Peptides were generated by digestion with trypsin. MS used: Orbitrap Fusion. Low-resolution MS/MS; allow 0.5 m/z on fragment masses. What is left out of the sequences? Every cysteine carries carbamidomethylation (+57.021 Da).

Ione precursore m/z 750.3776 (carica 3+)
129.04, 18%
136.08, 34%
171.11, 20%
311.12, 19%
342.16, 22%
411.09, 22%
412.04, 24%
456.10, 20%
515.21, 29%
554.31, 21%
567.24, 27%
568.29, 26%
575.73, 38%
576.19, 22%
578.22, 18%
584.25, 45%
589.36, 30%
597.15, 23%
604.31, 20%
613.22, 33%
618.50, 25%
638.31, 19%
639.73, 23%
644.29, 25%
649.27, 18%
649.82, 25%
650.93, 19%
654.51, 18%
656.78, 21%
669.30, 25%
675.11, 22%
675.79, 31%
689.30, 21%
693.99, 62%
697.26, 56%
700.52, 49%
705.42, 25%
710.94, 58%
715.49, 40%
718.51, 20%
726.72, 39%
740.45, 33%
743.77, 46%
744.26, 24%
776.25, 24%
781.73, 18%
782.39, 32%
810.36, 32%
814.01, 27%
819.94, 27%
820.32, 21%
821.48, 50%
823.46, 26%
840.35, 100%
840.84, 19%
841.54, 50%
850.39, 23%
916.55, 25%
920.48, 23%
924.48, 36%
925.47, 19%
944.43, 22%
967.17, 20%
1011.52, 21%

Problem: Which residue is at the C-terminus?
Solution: Residue: lysine (K).

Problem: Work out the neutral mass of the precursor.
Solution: First m/z − 1.00728, then × 3: 2248.111 Da.

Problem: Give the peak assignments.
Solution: {"840.35": "y7", "697.26": "b6", "584.25": "b10 2+", "924.48": "b8", "136.08": "Y immonium", "810.36": "b7", "782.39": "b14 2+", "705.42": "b12 2+", "669.30": "y5-NH3 or a6", "342.16": "b3", "554.31": "y4-H2O", "925.47": "b8 M+1", "129.04": "y1-H2O"}

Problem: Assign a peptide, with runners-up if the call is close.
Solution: GRQPEEINKDLEPGNYYVK
Confidence in the match: 99%
Alternative assignments: nothing close

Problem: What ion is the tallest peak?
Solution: Peak at m/z 840.35, assigned y7: the last 7 residues (PGNYYVK), charge 1+.

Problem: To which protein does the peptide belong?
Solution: Peptidase-like (Tery_2814, Q110T4), residues 684 to 702.

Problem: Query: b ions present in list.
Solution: b3, b6, b7, b8, b10, b12 and b14.